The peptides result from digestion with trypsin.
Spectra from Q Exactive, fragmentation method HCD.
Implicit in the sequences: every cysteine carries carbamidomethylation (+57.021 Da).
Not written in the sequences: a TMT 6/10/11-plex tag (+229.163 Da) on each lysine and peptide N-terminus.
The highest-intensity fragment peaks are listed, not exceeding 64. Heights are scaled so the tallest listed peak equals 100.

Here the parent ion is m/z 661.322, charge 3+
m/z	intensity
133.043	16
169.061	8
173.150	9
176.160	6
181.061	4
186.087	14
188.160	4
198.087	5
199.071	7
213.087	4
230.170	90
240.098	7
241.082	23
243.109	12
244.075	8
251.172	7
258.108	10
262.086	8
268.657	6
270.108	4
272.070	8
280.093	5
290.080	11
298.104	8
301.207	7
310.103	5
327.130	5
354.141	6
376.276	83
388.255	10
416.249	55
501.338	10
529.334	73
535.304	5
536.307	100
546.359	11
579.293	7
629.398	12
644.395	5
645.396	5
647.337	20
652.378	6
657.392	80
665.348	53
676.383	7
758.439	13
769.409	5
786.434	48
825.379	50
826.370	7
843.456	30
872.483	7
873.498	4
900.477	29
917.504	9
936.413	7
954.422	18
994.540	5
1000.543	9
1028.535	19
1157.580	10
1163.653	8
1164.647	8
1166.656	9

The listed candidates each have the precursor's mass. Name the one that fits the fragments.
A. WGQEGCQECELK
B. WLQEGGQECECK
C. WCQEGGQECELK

Answer: B
Matched b and y ions by option: 2 for A, 14 for B and 2 for C.

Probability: 99%
Annotated peaks: 376.276 [y1]; 536.307 [y2]; 268.657 [y2++]; 665.348 [y3]; 825.379 [y4]; 954.422 [y5]; 416.249 [b1]; 529.334 [b2]; 657.392 [b3]; 786.434 [b4]; 843.456 [b5]; 900.477 [b6]; 1028.535 [b7]; 1157.580 [b8]; 647.337 [y3-H2O]; 936.413 [y5-H2O]; 769.409 [b4-NH3]; 388.255 [a1]; 501.338 [a2]; 629.398 [a3]; 758.439 [a4]; 872.483 [a6]; 1000.543 [a7]; 186.087 [int(GQ)]; 240.098 [int(QE-H2O)]; 243.109 [int(GGQ)]; 258.108 [int(QE)]; 262.086 [int(EC-CO)]; 272.070 [int(EC-H2O)]; 290.080 [int(EC)]; 133.043 [imm. C(cam)]; 230.170 [intact tag]